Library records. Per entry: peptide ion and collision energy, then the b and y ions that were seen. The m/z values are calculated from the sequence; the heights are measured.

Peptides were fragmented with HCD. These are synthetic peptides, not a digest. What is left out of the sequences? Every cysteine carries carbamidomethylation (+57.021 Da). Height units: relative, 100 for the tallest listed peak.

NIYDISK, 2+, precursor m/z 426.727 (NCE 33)
147.113 65 y1+
228.134 14 b2+
234.145 100 y2+
313.163 3 y5++
347.229 46 y3+
462.256 52 y4+
625.319 62 y5+
738.403 4 y6+

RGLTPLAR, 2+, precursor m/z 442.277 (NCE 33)
175.119 100 y1+
214.130 2 b2+
228.650 2 y4++
246.156 5 y2+
263.161 11 b5++
327.214 4 b3+
428.262 47 b4+
456.293 25 y4+
525.314 2 b5+
557.341 15 y5+
638.398 46 b6+
670.425 17 y6+
709.436 33 b7+
727.446 60 y7+

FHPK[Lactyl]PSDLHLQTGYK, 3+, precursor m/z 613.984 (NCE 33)
147.113 42 y1+
285.135 100 b2+
367.198 7 y3+
423.727 12 y7++
468.245 8 y4+
480.269 11 y8++
596.304 11 y5+
629.825 10 y11++
709.388 20 y6+
729.883 9 y12++
778.409 32 y13++
846.447 9 y7+
959.531 11 y8+
1258.643 65 y11+

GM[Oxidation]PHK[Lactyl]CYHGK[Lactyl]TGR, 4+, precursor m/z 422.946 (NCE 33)
175.119 12 y1+
205.064 13 b2+
232.140 12 y2+
333.188 33 y3+
364.196 33 y6++
445.728 10 y7++
533.304 12 y4+
590.326 100 y5+
727.385 25 y6+
890.448 14 y7+

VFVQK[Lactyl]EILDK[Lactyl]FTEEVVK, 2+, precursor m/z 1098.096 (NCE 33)
147.113 17 y1+
246.181 19 y2+
247.144 100 b2+
345.250 12 y3+
346.213 24 b3+
474.292 17 y4+
526.287 4 y8++
603.335 14 y5+
674.387 12 b5+
704.383 29 y6+
803.430 15 b6+
851.451 28 y7+
861.453 13 b13++
916.514 12 b7+
1051.567 30 y8+
1166.594 45 y9+
1279.678 51 y10+
1344.741 8 b10+
1392.762 37 y11+
1521.805 36 y12+
1721.900 17 b13+
1721.921 17 y13+
1849.979 4 y14+

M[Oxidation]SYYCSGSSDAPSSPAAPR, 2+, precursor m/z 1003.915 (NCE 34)
175.119 19 y1+
235.075 54 b2+
272.172 35 y2+
343.209 11 y3+
398.138 80 b3+
511.299 51 y5+
598.331 13 y6+
782.416 100 y8+
853.453 88 y9+
968.480 21 y10+
1055.512 22 y11+
1142.544 20 y12+
1199.565 44 y13+
1286.597 66 y14+

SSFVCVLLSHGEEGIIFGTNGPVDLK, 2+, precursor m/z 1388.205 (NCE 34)
147.113 70 y1+
260.197 100 y2+
322.140 48 b3+
375.224 85 y3+
421.208 73 b4+
571.345 38 y5+
581.239 64 b5+
628.366 77 y6+
680.307 51 b6+
742.409 41 y7+
793.391 45 b7+
843.457 39 y8+
891.955 29 y17++
900.479 94 y9+
1047.547 89 y10+
1048.555 51 y20++
1160.631 58 y11+
1459.779 27 y14+
1588.822 32 y15+
1615.778 38 b15+
1645.843 68 y16+
1782.902 41 y17+
1875.931 28 b17+

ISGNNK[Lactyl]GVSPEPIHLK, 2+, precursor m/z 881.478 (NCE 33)
147.113 16 y1+
201.123 7 b2+
258.145 100 b3+
372.188 68 b4+
486.231 24 b5+
683.354 14 b13++
686.347 14 b6+
743.368 11 b7+

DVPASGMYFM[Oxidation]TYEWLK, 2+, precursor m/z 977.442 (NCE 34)
147.113 100 y1+
260.197 33 y2+
312.155 33 b3+
383.193 27 b4+
446.276 36 y3+
738.382 27 y5+
839.430 21 y6+
1296.597 38 y9+

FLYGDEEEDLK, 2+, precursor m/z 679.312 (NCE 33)
147.113 37 y1+
260.197 24 y2+
261.160 32 b2+
504.266 7 y4+
633.309 6 y5+
762.352 18 y6+
877.379 16 y7+
934.400 67 y8+
1097.463 100 y9+
1210.547 7 y10+

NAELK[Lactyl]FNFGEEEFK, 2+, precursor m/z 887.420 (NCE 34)
147.113 16 y1+
186.087 96 b2+
294.181 28 y2+
315.130 100 b3+
423.224 11 y3+
428.214 15 b4+
552.266 19 y4+
628.330 8 b5+
681.309 7 y5+
738.330 36 y6+
885.399 35 y7+
999.442 51 y8+
1146.510 72 y9+
1346.626 30 y10+
1459.710 18 y11+
1588.753 6 y12+

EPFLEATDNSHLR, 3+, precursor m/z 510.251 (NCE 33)
175.119 100 y1+
227.103 8 b2+
256.651 8 y4++
288.203 54 y2+
313.672 22 y5++
371.186 26 y6++
421.709 73 y7++
425.262 44 y3+
457.228 61 y8++
487.255 7 b4+
512.294 51 y4+
521.749 19 y9++
578.291 13 y10++
626.337 73 y5+
741.364 100 y6+
842.411 98 y7+
913.449 81 y8+
1042.491 54 y9+
1155.575 9 y10+

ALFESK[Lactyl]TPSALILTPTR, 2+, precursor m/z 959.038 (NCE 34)
175.119 12 y1+
185.128 10 b2+
332.197 7 b3+
373.219 13 y3+
461.239 4 b4+
474.267 10 y4+
587.351 10 y5+
700.435 6 y6+
748.388 3 b6+
813.519 4 y7+
884.556 3 y8+
1068.641 100 y10+
1169.689 41 y11+
1369.805 13 y12+
1456.837 20 y13+
1585.880 8 y14+

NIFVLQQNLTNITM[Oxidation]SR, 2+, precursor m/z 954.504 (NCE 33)
175.119 45 y1+
228.134 100 b2+
262.151 15 y2+
375.203 85 b3+
474.271 39 b4+
510.234 30 y4+
587.355 18 b5+
737.361 15 y6+
838.409 24 y7+
1065.536 35 y9+
1193.594 40 y10+
1321.653 53 y11+
1434.737 41 y12+